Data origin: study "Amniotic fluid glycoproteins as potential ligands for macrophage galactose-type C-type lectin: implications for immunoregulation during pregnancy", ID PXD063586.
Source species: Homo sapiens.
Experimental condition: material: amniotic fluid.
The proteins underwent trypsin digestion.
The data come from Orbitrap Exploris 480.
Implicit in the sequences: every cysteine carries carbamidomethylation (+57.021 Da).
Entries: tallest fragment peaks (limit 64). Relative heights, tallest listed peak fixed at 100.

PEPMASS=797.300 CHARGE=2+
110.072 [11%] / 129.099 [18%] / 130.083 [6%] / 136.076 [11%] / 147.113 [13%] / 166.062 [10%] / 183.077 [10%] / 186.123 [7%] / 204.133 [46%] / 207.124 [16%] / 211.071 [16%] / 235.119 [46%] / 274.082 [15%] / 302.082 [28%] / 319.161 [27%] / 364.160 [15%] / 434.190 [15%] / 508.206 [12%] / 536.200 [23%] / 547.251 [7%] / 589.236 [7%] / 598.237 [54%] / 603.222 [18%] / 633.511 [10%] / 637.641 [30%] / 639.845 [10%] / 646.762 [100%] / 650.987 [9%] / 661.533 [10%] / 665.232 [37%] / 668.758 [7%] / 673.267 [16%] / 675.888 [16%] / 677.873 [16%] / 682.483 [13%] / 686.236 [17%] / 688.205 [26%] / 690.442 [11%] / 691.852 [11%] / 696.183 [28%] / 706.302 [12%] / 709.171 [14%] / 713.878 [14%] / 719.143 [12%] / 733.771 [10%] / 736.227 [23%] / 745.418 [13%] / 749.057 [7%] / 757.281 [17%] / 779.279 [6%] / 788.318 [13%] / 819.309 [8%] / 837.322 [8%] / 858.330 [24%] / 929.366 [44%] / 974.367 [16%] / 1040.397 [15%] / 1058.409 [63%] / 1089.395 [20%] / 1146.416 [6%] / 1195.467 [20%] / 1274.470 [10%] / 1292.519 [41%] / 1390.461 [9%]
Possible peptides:
1. (+26)-CDPHEATCYDDGK (90%)
Calculated monoisotopic mass: 1592.5872 Da
Intensity explained: 57%
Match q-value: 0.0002
Source protein: Fibronectin (FN1, P02751)
Order taken from the database: C1-D2, C8-Y9
Ions assigned: y11++ (646.76), y9 (1058.41), y10++ (598.24), y2 (204.13), internal PH (235.12), y8 (929.37), y11 (1292.52), b5 (665.23), b2 (302.08), y3 (319.16), y7 (858.33), y10 (1195.47), y6 (757.28), internal PH-CO (207.12), internal PHE (364.16), a2 (274.08), y4 (434.19), y9-H2O (1040.40), y1 (147.11), H immonium (110.07), Y immonium (136.08), b11 (1390.46), b7-H2O (819.31), b7 (837.32), y10-H2O++ (589.24), y2-H2O (186.12)